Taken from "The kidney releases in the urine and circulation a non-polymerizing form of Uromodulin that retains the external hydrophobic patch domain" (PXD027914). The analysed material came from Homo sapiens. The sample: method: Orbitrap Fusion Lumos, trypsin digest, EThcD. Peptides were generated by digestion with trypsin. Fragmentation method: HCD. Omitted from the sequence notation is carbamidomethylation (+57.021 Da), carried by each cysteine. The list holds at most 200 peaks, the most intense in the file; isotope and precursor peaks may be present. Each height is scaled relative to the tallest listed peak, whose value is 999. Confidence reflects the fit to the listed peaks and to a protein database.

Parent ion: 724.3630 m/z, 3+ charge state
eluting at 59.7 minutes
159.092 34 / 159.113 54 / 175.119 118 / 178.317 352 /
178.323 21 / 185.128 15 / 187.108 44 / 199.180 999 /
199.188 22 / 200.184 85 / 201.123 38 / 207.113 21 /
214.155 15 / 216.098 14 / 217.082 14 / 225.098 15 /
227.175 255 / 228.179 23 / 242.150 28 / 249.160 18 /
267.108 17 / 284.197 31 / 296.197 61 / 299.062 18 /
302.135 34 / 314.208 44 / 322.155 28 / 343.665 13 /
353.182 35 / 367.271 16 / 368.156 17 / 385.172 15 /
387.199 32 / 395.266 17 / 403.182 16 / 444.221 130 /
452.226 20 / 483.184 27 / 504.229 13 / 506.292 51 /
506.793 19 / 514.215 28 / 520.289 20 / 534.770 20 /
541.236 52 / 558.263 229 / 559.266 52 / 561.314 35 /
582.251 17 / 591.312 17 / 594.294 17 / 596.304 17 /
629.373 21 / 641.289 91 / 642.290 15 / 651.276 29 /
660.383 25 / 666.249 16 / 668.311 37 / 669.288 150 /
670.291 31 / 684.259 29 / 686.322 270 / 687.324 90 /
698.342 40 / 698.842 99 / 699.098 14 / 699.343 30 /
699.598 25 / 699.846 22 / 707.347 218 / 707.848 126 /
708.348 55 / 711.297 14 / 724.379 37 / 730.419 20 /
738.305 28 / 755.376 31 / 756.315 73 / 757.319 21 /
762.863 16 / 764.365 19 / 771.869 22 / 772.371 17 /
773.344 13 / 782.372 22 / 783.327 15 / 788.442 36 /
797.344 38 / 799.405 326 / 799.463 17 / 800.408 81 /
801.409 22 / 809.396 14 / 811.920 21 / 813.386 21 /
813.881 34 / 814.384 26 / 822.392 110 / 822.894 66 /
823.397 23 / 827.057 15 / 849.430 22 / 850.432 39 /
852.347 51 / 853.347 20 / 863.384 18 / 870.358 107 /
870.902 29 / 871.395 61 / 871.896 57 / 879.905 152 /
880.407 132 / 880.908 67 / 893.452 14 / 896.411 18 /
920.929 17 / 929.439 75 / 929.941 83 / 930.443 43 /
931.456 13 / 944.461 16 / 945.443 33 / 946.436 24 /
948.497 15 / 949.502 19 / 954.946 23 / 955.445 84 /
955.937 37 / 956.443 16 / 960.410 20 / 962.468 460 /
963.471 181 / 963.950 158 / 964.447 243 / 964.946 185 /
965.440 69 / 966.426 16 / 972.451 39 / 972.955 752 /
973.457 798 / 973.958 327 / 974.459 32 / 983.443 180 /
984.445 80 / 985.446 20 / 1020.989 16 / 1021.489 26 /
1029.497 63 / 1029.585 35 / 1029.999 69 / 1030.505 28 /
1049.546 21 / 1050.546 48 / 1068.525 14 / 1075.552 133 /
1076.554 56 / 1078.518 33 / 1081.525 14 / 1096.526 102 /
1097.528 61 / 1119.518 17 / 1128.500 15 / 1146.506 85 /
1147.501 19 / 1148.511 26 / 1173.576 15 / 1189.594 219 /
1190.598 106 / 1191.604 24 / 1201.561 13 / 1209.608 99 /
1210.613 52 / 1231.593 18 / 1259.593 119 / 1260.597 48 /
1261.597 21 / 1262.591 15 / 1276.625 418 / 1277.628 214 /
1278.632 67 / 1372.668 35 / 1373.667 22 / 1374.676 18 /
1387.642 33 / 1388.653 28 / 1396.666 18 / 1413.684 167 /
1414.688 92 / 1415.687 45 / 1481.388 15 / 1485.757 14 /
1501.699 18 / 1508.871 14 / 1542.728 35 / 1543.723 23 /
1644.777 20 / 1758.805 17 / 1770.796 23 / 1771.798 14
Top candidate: LISVDTEHSNIYLQNGPDR (99%)
Modified residues: none
Molecular formula: C93H147N27O33
Theoretical neutral mass: 2170.0655 Da
Precursor error: +0.8 ppm
Share of listed intensity explained: 78%
Species: Homo sapiens
Neutral mass: 2170.067 Da
Order not shown by the fragments: P17-D18
Matched peaks: 159.113 (int(SV-CO)) | 175.119 (y1) | 187.108 (int(SV)) | 199.180 (a2) | 200.184 (a2+i) | 201.123 (int(IS)) | 214.155 (int(LQ-CO)) | 217.082 (int(DT)) | 225.098 (int(HS)) | 227.175 (b2) | 228.179 (b2+i) | 242.150 (int(LQ)) | 267.108 (int(EH)) | 296.197 (b3-H2O) | 302.135 (int(SVD)) | 314.208 (b3) | 343.665 (y6²⁺) | 368.156 (int(TEH)) | 387.199 (y3) | 395.266 (b4-H2O) | 403.182 (int(SVDT)) | 444.221 (y4) | 452.226 (int(HSNI)) | 483.184 (int(DTEH)) | 541.236 (y5-NH3) | 558.263 (y5) | 559.266 (y5+i) | 596.304 (b11-H2O²⁺) | 668.311 (y6-H2O) | 669.288 (y6-NH3) | 670.291 (y6-NH3+i) | 686.322 (y6) | 687.324 (y6+i) | 698.342 (y12-H2O²⁺) | 707.347 (y12²⁺) | 707.848 (y12²⁺+i) | 708.348 (y12²⁺+2i) | 762.863 (y13-H2O²⁺) | 771.869 (y13²⁺) | 772.371 (y13²⁺+i) | 782.372 (y7-NH3) | 799.405 (y7) | 800.408 (y7+i) | 801.409 (y7+2i) | 813.386 (y14-H2O²⁺) | 813.881 (y14-NH3²⁺) | 814.384 (y14-NH3²⁺+i) | 822.392 (y14²⁺) | 822.894 (y14²⁺+i) | 823.397 (y14²⁺+2i) | 870.902 (y15-H2O²⁺) | 871.395 (y15-NH3²⁺) | 871.896 (y15-NH3²⁺+i) | 879.905 (y15²⁺) | 880.407 (y15²⁺+i) | 880.908 (y15²⁺+2i) | 920.929 (y16-NH3²⁺) | 929.439 (y16²⁺) | 929.941 (y16²⁺+i) | 930.443 (y16²⁺+2i) | 944.461 (y8-H2O) | 945.443 (y8-NH3) | 962.468 (y8) | 963.471 (y8+i) | 963.950 (y17-H2O²⁺) | 964.447 (y17-NH3²⁺) | 964.946 (y17-NH3²⁺+i) | 965.440 (y17-NH3²⁺+2i) | 972.955 (y17²⁺) | 973.457 (y17²⁺+i) | 973.958 (y17²⁺+2i) | 974.459 (y17²⁺+3i) | 1020.989 (y18-NH3²⁺) | 1021.489 (y18-NH3²⁺+i) | 1029.497 (y18²⁺) | 1029.999 (y18²⁺+i) | 1030.505 (y18²⁺+2i) | 1068.525 (a10) | 1075.552 (y9) | 1076.554 (y9+i) | 1078.518 (b10-H2O) | 1096.526 (b10) | 1097.528 (b10+i) | 1189.594 (y10) | 1190.598 (y10+i) | 1191.604 (y10+2i) | 1209.608 (b11) | 1210.613 (b11+i) | 1259.593 (y11-NH3) | 1260.597 (y11-NH3+i) | 1261.597 (y11-NH3+2i) | 1262.591 (y11-NH3+3i) | 1276.625 (y11) | 1277.628 (y11+i) | 1278.632 (y11+2i) | 1372.668 (b12) | 1373.667 (b12+i) | 1374.676 (b12+2i) | 1396.666 (y12-NH3) | 1413.684 (y12) | 1414.688 (y12+i) | 1415.687 (y12+2i) | 1485.757 (b13) | 1542.728 (y13) | 1543.723 (y13+i) | 1758.805 (y15)